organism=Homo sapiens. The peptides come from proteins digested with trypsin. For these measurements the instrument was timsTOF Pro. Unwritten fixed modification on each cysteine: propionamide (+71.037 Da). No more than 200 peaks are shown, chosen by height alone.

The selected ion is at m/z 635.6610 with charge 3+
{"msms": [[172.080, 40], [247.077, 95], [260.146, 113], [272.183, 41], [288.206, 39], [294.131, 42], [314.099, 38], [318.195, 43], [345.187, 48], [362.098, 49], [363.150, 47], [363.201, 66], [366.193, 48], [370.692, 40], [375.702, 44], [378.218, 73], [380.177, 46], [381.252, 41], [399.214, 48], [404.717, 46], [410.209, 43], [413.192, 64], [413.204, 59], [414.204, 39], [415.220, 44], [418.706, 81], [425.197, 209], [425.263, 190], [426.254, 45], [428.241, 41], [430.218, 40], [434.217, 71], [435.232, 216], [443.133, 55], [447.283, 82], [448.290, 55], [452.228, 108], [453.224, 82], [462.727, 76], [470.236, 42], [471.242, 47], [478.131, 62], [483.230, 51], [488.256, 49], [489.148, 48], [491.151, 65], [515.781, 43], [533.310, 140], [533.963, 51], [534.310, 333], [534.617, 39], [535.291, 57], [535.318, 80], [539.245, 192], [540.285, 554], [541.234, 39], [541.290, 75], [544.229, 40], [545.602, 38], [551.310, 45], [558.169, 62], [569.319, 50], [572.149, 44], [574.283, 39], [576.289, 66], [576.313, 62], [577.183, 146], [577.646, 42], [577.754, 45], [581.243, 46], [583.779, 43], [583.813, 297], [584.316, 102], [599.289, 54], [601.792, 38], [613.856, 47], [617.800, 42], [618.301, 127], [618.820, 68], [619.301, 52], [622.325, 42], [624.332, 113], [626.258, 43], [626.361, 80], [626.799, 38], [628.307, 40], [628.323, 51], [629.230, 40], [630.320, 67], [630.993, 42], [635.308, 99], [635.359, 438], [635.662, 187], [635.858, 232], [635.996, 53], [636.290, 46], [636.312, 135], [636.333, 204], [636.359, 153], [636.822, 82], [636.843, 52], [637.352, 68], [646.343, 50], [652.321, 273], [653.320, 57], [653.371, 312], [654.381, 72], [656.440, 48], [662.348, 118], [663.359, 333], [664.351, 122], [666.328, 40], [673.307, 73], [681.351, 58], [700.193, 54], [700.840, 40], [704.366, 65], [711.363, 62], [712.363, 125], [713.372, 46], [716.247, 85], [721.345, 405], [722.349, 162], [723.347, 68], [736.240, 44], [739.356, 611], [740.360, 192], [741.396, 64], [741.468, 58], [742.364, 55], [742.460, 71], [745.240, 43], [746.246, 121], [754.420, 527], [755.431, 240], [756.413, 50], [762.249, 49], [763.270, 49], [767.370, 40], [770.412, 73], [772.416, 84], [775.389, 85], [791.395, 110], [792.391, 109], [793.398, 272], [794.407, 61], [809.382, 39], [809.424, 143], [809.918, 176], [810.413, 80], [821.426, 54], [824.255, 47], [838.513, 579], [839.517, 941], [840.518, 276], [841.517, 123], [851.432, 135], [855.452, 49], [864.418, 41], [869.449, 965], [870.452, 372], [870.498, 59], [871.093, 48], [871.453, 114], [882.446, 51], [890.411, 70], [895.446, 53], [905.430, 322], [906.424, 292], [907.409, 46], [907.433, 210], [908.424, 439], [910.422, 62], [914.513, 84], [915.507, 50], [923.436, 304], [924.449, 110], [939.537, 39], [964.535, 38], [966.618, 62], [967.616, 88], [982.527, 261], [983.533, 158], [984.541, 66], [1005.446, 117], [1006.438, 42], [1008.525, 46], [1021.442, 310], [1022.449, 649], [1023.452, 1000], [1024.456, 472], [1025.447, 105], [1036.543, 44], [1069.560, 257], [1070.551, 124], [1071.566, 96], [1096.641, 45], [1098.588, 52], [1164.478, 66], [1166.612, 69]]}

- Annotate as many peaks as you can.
  288.206,y2
425.263,y3
540.285,y4
653.371,y5
754.420,y6
869.449,y7
435.232,y7 2+
982.527,y8
1069.560,y9
535.291,y9 2+
1166.612,y10
583.813,y10 2+
809.424,y15 2+
577.646,y16 3+
425.197,b3
539.245,b5
652.321,b6
739.356,b7
418.706,b8 2+
923.436,b9
1036.543,b10
576.289,b11 2+
626.799,b12 2+
809.382,b15 2+
851.432,y7-H2O
964.535,y8-H2O
618.820,y11-NH3 2+
721.345,b7-H2O
905.430,b9-H2O
453.224,b9-H2O 2+
617.800,b12-H2O 2+
260.146,a2
624.332,a6
711.363,a7
895.446,a9
1008.525,a10
635.662,precursor 3+
413.204,int(PSID)
541.290,y4 13C
584.316,y10 2+ 13C
635.996,precursor 3+ 13C
653.320,b6 13C
722.349,b7-H2O 13C
723.347,b7-H2O 13C2
740.360,b7 13C
870.452,y7 13C
871.453,y7 13C2
983.533,y8 13C
984.541,y8 13C2

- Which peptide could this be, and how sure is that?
  CLHGGLSPSIDTLDHIR
How sure: very high, 99%